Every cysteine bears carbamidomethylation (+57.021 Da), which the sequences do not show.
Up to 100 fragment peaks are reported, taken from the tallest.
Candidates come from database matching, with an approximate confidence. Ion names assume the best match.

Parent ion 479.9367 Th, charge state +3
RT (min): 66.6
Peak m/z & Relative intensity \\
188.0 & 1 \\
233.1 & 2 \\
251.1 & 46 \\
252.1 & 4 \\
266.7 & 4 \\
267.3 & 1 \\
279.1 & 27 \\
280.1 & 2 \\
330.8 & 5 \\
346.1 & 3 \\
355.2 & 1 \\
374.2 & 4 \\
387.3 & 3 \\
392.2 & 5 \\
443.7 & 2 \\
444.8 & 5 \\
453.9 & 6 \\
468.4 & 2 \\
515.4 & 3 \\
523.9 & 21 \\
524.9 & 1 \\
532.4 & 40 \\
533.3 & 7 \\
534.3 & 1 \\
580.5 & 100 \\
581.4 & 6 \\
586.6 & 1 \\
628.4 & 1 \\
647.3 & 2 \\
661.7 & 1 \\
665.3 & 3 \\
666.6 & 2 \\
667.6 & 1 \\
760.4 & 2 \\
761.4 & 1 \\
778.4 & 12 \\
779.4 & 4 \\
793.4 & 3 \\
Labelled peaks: [(532.4, "y4"), (266.7, "y4++"), (330.8, "y5++ +K"), (523.9, "y8++ +CLI"), (580.5, "y9++ +I"), (279.1, "b2 +DY"), (392.2, "b3 +I"), (665.3, "b5 +CL"), (778.4, "b6 +I"), (453.9, "b7++ +K"), (374.2, "b3-H2O"), (760.4, "b6-H2O"), (444.8, "b7-H2O++"), (251.1, "a2"), (533.3, "y4 13C"), (779.4, "b6 13C")]
Leading candidate: DYICLIKPFLR [99%]
Mods: only the fixed ones; Chemical formula: C68H108N16O16S; Precursor error: +2.3 ppm; Explained intensity: 86%; Bonds covered: 5 of 10; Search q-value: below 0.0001

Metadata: Organism(s): Cutibacterium granulosum DSM 20700. The protease here was trypsin. Recorded with CID fragmentation (instrument: Orbitrap Fusion Lumos). Fragment m/z values are accurate only to about 0.5.